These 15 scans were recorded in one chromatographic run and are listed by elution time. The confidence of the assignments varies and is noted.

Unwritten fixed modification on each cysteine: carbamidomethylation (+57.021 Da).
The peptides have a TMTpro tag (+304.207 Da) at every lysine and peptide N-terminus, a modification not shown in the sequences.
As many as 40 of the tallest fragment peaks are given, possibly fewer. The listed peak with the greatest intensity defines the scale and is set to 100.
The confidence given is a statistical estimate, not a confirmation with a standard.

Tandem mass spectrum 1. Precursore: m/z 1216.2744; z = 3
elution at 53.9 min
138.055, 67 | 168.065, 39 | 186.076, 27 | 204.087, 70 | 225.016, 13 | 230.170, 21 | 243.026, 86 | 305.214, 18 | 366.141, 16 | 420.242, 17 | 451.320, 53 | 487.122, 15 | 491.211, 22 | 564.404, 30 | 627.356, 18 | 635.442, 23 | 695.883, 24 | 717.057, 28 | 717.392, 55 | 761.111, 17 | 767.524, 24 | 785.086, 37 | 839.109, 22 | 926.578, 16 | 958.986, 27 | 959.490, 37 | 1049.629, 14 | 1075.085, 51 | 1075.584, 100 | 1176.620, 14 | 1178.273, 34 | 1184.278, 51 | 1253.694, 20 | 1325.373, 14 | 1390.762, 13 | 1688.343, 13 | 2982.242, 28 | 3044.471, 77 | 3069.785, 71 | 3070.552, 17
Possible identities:
1. N[+0.9840]NT[+79.9663]AKNHPGSDTSPEAEASSGGGGVALK [0.55]
2. other [0.45]
Annotated peaks:
m/z 305.214: intact tag
m/z 420.242: b1
m/z 451.320: y1
m/z 564.404: y2
m/z 635.442: y3
m/z 695.883: y13-NH3++
m/z 1049.629: y9
m/z 1390.762: y13-NH3

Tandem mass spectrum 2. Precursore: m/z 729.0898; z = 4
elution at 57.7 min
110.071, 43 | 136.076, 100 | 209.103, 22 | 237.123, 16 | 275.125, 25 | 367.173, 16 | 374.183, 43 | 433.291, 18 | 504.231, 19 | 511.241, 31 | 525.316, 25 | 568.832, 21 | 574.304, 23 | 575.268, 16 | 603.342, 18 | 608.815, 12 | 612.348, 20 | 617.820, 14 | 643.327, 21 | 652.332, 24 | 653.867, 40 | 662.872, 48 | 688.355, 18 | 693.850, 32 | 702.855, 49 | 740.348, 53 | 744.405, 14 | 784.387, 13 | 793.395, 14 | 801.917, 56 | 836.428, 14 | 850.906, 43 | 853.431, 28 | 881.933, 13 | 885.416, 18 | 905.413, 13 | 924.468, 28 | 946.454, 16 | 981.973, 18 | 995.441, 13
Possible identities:
1. KQS[+79.9663]DSSTYDCEAITQHHAF [0.98]
Matched intensity: 82%; Backbone bonds with an ion: 11 of 18; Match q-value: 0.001
Annotated peaks:
m/z 110.071: immonium H
m/z 136.076: immonium Y
m/z 209.103: HA internal
m/z 237.123: y2
m/z 275.125: HH internal
m/z 367.173: TQH internal
m/z 374.183: y3
m/z 433.291: b2++
m/z 504.231: TQHH internal
m/z 511.241: y4
m/z 525.316: b4-H3PO4++
m/z 568.832: b5-H3PO4++
m/z 574.304: b4++
m/z 608.815: b5-H2O++
m/z 612.348: b6-H3PO4++
m/z 617.820: b5++
m/z 652.332: b6-H2O++
m/z 662.872: b7-H3PO4++
m/z 702.855: b7-H2O++
m/z 740.348: y6
m/z 744.405: b8-H3PO4++
m/z 784.387: b8-H2O++
m/z 793.395: b8++
m/z 801.917: b9-H3PO4++
m/z 850.906: b9++
m/z 853.431: y7
m/z 881.933: b10-H3PO4++
m/z 924.468: y8
m/z 946.454: b11-H3PO4++
m/z 981.973: b12-H3PO4++
m/z 995.441: b11++

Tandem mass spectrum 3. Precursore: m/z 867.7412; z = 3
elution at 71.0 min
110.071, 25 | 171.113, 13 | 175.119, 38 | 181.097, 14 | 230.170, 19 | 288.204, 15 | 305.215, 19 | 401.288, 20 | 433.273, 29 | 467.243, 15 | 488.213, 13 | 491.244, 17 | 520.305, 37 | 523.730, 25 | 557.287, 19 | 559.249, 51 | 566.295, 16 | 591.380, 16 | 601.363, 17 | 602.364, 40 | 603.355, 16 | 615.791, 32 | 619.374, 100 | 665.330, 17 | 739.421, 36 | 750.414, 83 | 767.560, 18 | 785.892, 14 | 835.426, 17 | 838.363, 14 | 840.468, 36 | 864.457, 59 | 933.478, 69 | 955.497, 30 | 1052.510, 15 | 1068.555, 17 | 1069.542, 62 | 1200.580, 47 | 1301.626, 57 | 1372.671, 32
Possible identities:
1. QSVMNS[+79.9663]PTATMNN[+0.9840]THSNILR [0.90]
Matched intensity: 73%; Backbone bonds with an ion: 17 of 19
Annotated peaks:
m/z 110.071: immonium H
m/z 175.119: y1
m/z 288.204: y2
m/z 305.215: intact tag
m/z 401.288: y3
m/z 433.273: b1
m/z 520.305: b2
m/z 591.380: a3
m/z 601.363: b3-H2O
m/z 602.364: y5
m/z 619.374: b3
m/z 739.421: y6
m/z 750.414: b4
m/z 785.892: y14++
m/z 840.468: y7
m/z 864.457: b5
m/z 933.478: b6-H3PO4
m/z 955.497: y8
m/z 1052.510: y9-NH3
m/z 1069.542: y9
m/z 1200.580: y10
m/z 1301.626: y11
m/z 1372.671: y12

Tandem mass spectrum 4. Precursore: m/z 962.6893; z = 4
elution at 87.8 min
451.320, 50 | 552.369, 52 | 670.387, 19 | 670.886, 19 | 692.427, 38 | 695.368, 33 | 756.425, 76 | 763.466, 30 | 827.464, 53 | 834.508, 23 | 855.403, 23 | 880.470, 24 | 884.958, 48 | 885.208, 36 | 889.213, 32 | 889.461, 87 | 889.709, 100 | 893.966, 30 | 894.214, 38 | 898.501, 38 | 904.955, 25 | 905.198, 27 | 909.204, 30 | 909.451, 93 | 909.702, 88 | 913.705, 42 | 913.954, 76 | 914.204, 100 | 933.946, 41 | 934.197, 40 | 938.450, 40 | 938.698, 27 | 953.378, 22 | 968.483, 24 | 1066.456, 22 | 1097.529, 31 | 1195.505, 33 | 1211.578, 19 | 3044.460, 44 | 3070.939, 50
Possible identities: no confident match

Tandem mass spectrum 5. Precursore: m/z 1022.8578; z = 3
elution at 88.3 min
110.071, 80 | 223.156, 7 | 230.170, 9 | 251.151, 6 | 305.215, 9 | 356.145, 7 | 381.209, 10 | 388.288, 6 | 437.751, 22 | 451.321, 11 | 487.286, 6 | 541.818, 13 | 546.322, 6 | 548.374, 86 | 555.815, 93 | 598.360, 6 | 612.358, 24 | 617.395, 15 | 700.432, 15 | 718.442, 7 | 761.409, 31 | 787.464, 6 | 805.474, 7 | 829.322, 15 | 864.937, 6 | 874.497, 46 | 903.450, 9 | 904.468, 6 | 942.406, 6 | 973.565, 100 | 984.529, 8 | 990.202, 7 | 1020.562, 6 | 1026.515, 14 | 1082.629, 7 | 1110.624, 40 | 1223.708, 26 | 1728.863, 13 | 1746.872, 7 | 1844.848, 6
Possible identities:
1. PGSSQLVHIPEETQENISTS[+79.9663]PK [0.98]
Matched intensity: 78%; Backbone bonds with an ion: 9 of 21
Annotated peaks:
m/z 110.071: immonium H
m/z 223.156: HI-CO internal
m/z 251.151: HI internal
m/z 305.215: intact tag
m/z 356.145: PEE internal
m/z 451.321: y1
m/z 546.322: b3
m/z 548.374: y2
m/z 555.815: b8++
m/z 612.358: b9++
m/z 617.395: y3-H3PO4
m/z 718.442: y4-H3PO4
m/z 761.409: b5
m/z 805.474: y5-H3PO4
m/z 874.497: b6
m/z 903.450: y5
m/z 973.565: b7
m/z 990.202: precursor-H3PO4+++
m/z 1082.629: a8
m/z 1110.624: b8
m/z 1223.708: b9

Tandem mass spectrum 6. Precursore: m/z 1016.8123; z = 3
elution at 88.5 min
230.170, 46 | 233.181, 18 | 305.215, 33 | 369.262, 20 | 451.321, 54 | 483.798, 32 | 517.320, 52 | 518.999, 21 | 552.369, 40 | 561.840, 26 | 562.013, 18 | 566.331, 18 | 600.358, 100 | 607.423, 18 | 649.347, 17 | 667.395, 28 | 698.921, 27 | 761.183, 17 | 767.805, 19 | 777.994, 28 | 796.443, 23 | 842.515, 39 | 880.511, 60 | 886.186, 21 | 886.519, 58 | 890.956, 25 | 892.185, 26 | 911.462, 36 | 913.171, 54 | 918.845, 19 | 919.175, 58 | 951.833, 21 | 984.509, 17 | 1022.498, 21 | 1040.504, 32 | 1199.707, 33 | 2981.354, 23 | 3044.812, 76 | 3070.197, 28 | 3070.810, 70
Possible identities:
1. TS[+79.9663]SKES[+79.9663]S[+79.9663]PVPS[+79.9663]PTLDRK [0.20]
2. TSS[+79.9663]KES[+79.9663]S[+79.9663]PVPS[+79.9663]PTLDRK [0.15]
3. TS[+79.9663]S[+79.9663]KESS[+79.9663]PVPS[+79.9663]PTLDRK [0.15]
4. T[+79.9663]SSKES[+79.9663]S[+79.9663]PVPS[+79.9663]PTLDRK [0.10]
5. other [0.40]
The fragments leave the site open.
Annotated peaks (top candidate):
m/z 305.215: intact tag
m/z 451.321: y1
m/z 517.320: y6++
m/z 600.358: y8-H3PO4++
m/z 607.423: y2
m/z 649.347: y8++
m/z 1199.707: y8-H3PO4

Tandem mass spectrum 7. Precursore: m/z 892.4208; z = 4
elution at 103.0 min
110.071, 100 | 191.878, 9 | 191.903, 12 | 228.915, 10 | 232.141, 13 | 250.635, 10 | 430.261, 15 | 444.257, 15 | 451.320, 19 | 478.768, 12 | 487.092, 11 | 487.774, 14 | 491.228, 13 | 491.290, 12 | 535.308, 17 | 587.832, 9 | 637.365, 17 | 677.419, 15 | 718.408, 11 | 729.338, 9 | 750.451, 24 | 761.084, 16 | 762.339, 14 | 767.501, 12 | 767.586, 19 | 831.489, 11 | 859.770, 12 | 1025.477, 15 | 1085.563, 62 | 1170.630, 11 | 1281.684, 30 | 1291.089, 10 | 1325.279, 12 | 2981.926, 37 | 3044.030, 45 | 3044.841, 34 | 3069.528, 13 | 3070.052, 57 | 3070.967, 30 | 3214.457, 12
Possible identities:
1. AFNLHSLSSES[+79.9663]EDDTEHPVPIIVSNDDGR via the M+2 peak [0.30]
2. AFNLHSLSS[+79.9663]ESEDDTEHPVPIIVSNDDGR via the M+2 peak [0.25]
3. AFNLHSLSSESEDDT[+79.9663]EHPVPIIVSNDDGR via the M+2 peak [0.15]
4. AFNLHS[+79.9663]LSSESEDDTEHPVPIIVSNDDGR via the M+2 peak [0.15]
5. other [0.15]
The fragments leave the site open.
Annotated peaks (top candidate):
m/z 110.071: immonium H
m/z 232.141: y2
m/z 444.257: b5++
m/z 478.768: b6-H2O++
m/z 487.774: b6++
m/z 535.308: b7-H2O++
m/z 587.832: b8++
m/z 637.365: b3
m/z 750.451: b4
m/z 762.339: y7
m/z 1085.563: y10
m/z 1281.684: y12

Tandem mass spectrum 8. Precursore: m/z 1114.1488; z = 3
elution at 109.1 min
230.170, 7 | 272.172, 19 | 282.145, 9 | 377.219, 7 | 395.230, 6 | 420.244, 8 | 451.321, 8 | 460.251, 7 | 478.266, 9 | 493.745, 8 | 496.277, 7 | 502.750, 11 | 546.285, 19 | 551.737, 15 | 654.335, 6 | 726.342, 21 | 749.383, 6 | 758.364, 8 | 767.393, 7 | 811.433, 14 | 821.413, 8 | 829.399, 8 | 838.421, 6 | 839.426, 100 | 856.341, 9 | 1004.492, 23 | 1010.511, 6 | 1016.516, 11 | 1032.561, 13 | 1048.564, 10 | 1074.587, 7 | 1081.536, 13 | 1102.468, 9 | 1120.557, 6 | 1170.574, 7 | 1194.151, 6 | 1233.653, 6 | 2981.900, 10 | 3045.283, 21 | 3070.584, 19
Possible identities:
1. SSCSLPPSLTTS[+79.9663]TLASPS[+79.9663]PPS[+79.9663]SGHSTPR [0.40]
2. SSCSLPPSLTT[+79.9663]STLASPS[+79.9663]PPS[+79.9663]SGHSTPR [0.30]
3. SSCSLPPSLTTS[+79.9663]TLAS[+79.9663]PSPPS[+79.9663]SGHSTPR [0.05]
4. other [0.25]
The fragments leave the site open.
Annotated peaks (top candidate):
m/z 272.172: y2
m/z 282.145: PPS internal
m/z 395.230: SLPP internal
m/z 460.251: y4
m/z 496.277: PPSLT internal
m/z 502.750: y10-H3PO4++
m/z 551.737: y10++
m/z 654.335: y6
m/z 726.342: b4
m/z 811.433: a5
m/z 821.413: b5-H2O
m/z 839.426: b5
m/z 1004.492: y10-H3PO4
m/z 1102.468: y10
m/z 1120.557: b8
m/z 1233.653: b9

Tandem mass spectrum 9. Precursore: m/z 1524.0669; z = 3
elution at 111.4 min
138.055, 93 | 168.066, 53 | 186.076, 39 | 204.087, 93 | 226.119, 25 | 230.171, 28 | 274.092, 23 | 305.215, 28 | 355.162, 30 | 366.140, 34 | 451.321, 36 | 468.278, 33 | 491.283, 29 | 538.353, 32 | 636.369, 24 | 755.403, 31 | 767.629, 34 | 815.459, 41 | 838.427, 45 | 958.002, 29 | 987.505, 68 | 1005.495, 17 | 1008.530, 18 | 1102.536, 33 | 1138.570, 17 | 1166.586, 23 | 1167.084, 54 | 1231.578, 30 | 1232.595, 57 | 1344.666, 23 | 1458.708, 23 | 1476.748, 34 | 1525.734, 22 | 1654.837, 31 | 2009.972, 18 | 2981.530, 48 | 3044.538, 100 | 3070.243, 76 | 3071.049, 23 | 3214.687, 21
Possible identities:
1. YVS[+79.9663]SDGTEKEEVTMQGMPQ[+0.9840]EPVNIEDGDNYSK [0.40]
2. YVS[+79.9663]SDGTEKEEVTMQGMPQEPVNIEDGDNYSK via the M+1 peak [0.30]
3. YVSS[+79.9663]DGTEKEEVTMQGMPQEPVNIEDGDNYSK via the M+1 peak [0.10]
4. YVS[+79.9663]SDGTEKEEVTMQ[+0.9840]GMPQEPVNIEDGDNYSK [0.05]
Annotated peaks (top candidate):
m/z 305.215: intact tag
m/z 451.321: y1
m/z 468.278: b1
m/z 538.353: y2
m/z 636.369: b3-H3PO4
m/z 815.459: y4
m/z 838.427: b5-H3PO4
m/z 958.002: b12-H3PO4++
m/z 987.505: y6
m/z 1005.495: y15++
m/z 1008.530: b13-H3PO4++
m/z 1102.536: y7
m/z 1166.586: b16-H3PO4++
m/z 1167.084: b16-H3PO4++ M+1
m/z 1231.578: y8
m/z 1344.666: y9
m/z 1458.708: y10
m/z 1654.837: y12
m/z 2009.972: y15

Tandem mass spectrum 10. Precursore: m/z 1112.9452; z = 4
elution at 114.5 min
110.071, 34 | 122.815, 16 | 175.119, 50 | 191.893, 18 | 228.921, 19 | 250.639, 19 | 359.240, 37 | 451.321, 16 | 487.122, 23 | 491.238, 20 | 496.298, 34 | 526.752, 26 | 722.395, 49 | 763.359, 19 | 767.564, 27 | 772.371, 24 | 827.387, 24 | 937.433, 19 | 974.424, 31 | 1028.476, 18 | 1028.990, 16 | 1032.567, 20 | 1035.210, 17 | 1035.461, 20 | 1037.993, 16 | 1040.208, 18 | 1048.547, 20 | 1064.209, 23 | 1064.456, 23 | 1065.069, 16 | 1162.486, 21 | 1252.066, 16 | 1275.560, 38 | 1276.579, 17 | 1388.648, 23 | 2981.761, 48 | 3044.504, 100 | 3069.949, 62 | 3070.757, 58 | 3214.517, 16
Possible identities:
1. SGYCSDMGILHQGYSLS[+79.9663]TGSDADS[+79.9663]DTEGGM[+15.9949]S[+79.9663]PEHAIR [0.25]
2. SGYCSDMGILHQGYS[+79.9663]LSTGSDADS[+79.9663]DTEGGM[+15.9949]S[+79.9663]PEHAIR [0.20]
3. SGYCSDMGILHQGYSLSTGS[+79.9663]DADS[+79.9663]DTEGGM[+15.9949]S[+79.9663]PEHAIR [0.20]
4. SGYCSDMGILHQGYSLST[+79.9663]GSDADS[+79.9663]DTEGGM[+15.9949]S[+79.9663]PEHAIR [0.10]
5. other [0.25]
The fragments leave the site open.
Annotated peaks (top candidate):
m/z 110.071: immonium H
m/z 175.119: y1
m/z 359.240: y3
m/z 496.298: y4
m/z 526.752: y10-H3PO4++
m/z 722.395: y6
m/z 763.359: b11++
m/z 772.371: b4
m/z 827.387: b12++
m/z 937.433: b14++
m/z 974.424: b6
m/z 1028.476: b16-H2O++
m/z 1028.990: b16-NH3++
m/z 1162.486: b8
m/z 1252.066: b21-H3PO4++
m/z 1275.560: b9
m/z 1388.648: b10

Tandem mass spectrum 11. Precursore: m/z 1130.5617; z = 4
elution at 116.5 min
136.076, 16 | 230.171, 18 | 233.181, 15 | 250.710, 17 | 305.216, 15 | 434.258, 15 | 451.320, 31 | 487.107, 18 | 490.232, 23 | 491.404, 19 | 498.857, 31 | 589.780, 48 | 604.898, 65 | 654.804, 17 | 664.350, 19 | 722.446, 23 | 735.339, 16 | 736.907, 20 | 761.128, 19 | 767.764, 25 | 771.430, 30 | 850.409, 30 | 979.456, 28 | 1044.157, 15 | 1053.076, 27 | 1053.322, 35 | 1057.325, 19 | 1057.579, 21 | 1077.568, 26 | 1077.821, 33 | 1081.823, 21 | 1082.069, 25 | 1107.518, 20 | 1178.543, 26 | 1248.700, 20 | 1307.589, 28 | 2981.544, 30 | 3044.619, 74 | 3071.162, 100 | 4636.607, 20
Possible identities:
1. ETEGEEQAQYLQVTS[+79.9663]CPKIPS[+79.9663]S[+79.9663]PDLKK [0.50]
2. ETEGEEQAQYLQVT[+79.9663]SCPKIPS[+79.9663]S[+79.9663]PDLKK [0.30]
3. other [0.20]
The fragments leave the site open.
Annotated peaks (top candidate):
m/z 136.076: immonium Y
m/z 305.216: intact tag
m/z 434.258: b1
m/z 451.320: y1
m/z 498.857: y3++
m/z 604.898: y5++
m/z 664.350: b3
m/z 771.430: y8-H3PO4++
m/z 850.409: b5
m/z 979.456: b6
m/z 1107.518: b7
m/z 1178.543: b8

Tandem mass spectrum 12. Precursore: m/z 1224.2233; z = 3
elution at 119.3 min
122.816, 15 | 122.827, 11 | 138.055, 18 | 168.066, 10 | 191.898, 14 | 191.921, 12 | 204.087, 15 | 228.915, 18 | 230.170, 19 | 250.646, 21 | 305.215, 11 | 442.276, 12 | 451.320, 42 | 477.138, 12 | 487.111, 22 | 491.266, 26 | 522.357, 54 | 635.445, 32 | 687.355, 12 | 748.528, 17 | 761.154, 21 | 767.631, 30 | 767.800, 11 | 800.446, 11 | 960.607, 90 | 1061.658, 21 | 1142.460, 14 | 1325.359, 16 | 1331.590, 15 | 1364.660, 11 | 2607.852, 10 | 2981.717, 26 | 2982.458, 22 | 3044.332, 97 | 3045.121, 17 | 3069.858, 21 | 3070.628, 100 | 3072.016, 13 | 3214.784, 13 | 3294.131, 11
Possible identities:
1. HNMIGDDEDAYS[+79.9663]DSEGNEVM[+15.9949]TPDILAK [0.35]
2. HNMIGDDEDAYSDS[+79.9663]EGNEVM[+15.9949]TPDILAK [0.25]
3. HNMIGDDEDAY[+79.9663]SDSEGNEVM[+15.9949]TPDILAK [0.15]
4. HNMIGDDEDAYSDSEGNEVM[+15.9949]T[+79.9663]PDILAK [0.10]
The fragments leave the site open.
Annotated peaks (top candidate):
m/z 305.215: intact tag
m/z 442.276: b1
m/z 451.320: y1
m/z 522.357: y2
m/z 635.445: y3
m/z 687.355: b3
m/z 748.528: y4
m/z 800.446: b4
m/z 960.607: y6
m/z 1061.658: y7
m/z 1331.590: b9

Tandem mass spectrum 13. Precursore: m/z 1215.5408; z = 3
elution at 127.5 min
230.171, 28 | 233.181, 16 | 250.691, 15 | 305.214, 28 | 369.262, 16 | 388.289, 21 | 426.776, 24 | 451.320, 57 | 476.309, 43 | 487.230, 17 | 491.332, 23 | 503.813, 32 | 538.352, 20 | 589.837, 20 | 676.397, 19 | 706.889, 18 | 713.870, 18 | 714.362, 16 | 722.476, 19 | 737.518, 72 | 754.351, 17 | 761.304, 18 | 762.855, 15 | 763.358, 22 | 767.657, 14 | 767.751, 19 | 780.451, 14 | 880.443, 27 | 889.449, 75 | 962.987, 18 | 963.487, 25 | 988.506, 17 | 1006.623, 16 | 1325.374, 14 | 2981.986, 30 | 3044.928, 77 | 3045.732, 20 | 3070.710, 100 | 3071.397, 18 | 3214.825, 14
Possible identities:
1. KPGDGDSFYSDFPPGGSTNS[+79.9663]AS[+79.9663]S[+79.9663]SK [0.15]
2. KPGDGDSFYSDFPPGGS[+79.9663]TNS[+79.9663]ASS[+79.9663]SK [0.15]
3. KPGDGDSFYSDFPPGGS[+79.9663]TNSAS[+79.9663]S[+79.9663]SK [0.10]
4. KPGDGDSFYSDFPPGGS[+79.9663]TNS[+79.9663]AS[+79.9663]SSK [0.10]
5. other [0.50]
The fragments leave the site open.
Annotated peaks (top candidate):
m/z 305.214: intact tag
m/z 369.262: b1++
m/z 451.320: y1
m/z 503.813: b4++
m/z 538.352: y2
m/z 589.837: b6++
m/z 706.889: b8++
m/z 737.518: b1
m/z 880.443: b11-H2O++
m/z 889.449: b11++
m/z 962.987: b12++
m/z 963.487: b12++ M+1
m/z 1006.623: b4

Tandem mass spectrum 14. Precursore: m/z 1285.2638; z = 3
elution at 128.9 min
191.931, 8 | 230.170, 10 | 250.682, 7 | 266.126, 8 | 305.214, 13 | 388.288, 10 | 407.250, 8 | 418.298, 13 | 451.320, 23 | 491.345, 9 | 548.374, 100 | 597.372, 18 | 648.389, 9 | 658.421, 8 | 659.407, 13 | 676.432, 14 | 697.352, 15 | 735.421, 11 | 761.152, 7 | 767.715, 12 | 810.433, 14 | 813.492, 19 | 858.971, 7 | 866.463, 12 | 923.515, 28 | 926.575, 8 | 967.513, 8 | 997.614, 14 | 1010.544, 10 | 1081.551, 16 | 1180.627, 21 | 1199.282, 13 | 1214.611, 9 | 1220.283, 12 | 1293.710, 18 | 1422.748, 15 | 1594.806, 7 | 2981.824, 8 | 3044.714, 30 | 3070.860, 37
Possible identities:
1. LTETMT[+79.9663]NVLEGDSMDQDVES[+79.9663]PVAIHQPK via the M+1 peak [0.30]
2. LTET[+79.9663]MTNVLEGDSMDQDVES[+79.9663]PVAIHQPK via the M+1 peak [0.30]
3. LTETMT[+79.9663]NVLEGDS[+79.9663]MDQDVESPVAIHQPK via the M+1 peak [0.10]
4. LTET[+79.9663]MTNVLEGDS[+79.9663]MDQDVESPVAIHQPK via the M+1 peak [0.05]
5. other [0.25]
The fragments leave the site open.
Annotated peaks (top candidate):
m/z 266.126: HQ internal
m/z 305.214: intact tag
m/z 407.250: y4++
m/z 418.298: b1
m/z 451.320: y1
m/z 548.374: y2
m/z 597.372: y8++
m/z 648.389: b3
m/z 658.421: y3-H2O
m/z 659.407: y3-NH3
m/z 676.432: y3
m/z 813.492: y4
m/z 926.575: y5
m/z 997.614: y6

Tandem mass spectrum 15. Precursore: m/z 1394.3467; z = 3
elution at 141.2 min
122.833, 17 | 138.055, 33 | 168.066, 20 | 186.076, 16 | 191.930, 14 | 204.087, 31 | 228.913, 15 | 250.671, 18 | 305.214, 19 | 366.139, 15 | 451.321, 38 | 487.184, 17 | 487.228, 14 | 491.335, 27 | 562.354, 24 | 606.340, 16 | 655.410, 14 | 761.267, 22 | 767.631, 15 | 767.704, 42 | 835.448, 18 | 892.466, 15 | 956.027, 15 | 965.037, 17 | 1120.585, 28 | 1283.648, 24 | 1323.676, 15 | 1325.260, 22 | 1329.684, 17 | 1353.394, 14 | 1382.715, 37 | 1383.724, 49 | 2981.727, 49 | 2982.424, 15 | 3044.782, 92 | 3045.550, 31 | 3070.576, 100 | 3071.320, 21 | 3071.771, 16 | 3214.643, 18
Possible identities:
1. TEATQGLDYVPSAGTIS[+79.9663]PTS[+79.9663]S[+79.9663]LEEDKGFK [0.10]
2. TEATQGLDYVPS[+79.9663]AGTIS[+79.9663]PTSS[+79.9663]LEEDKGFK [0.10]
3. TEATQGLDYVPS[+79.9663]AGTIS[+79.9663]PTS[+79.9663]SLEEDKGFK [0.10]
4. TEATQGLDYVPSAGT[+79.9663]IS[+79.9663]PTSS[+79.9663]LEEDKGFK [0.05]
5. other [0.65]
The fragments leave the site open.
Annotated peaks (top candidate):
m/z 305.214: intact tag
m/z 451.321: y1
m/z 606.340: b3
m/z 655.410: y3
m/z 835.448: b5
m/z 892.466: b6
m/z 1120.585: b8
m/z 1283.648: b9
m/z 1382.715: b10
m/z 1383.724: b10 M+1

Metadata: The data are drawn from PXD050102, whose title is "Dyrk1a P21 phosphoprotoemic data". Sample: Mus musculus. Enzymatic digestion was performed using trypsin. The instrument in this experiment was Orbitrap Fusion; ions were fragmented by HCD.